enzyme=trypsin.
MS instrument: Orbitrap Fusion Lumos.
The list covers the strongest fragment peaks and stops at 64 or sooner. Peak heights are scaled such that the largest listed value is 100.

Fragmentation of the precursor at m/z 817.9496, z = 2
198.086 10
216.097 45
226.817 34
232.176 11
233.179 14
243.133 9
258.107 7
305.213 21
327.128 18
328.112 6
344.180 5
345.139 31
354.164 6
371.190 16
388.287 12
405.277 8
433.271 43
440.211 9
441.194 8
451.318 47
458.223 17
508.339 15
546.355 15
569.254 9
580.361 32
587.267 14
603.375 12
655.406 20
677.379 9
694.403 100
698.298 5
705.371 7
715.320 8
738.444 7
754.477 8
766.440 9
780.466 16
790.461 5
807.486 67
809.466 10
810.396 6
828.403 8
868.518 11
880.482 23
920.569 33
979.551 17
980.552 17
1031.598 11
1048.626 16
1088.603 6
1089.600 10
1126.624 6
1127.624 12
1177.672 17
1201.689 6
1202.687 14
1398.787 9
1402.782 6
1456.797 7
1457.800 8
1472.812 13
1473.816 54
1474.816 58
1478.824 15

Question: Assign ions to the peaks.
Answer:
y3 694.403
y4 807.486
y1 451.318
b2 216.097
y5 920.569
y2 580.361
b3 345.139
tag ion 305.213
b3-H2O 327.128
b4 458.223
y7 1177.672
internal LEQ 371.190
y6 1048.626
b5 587.267
y6-NH3 1031.598
b2-H2O 198.086
b4-H2O 440.211
y3-NH3 677.379
internal EL 243.133
b5-H2O 569.254
b7 828.403
b6 715.320
b4-NH3 441.194
internal EQ 258.107
b7-H2O 810.396
b3-NH3 328.112
internal TEL 344.180
y4-NH3 790.461
b6-NH3 698.298

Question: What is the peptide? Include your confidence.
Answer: NTELEQLINEK[+304.2071] - 0.99

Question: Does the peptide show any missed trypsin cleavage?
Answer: No missed sites.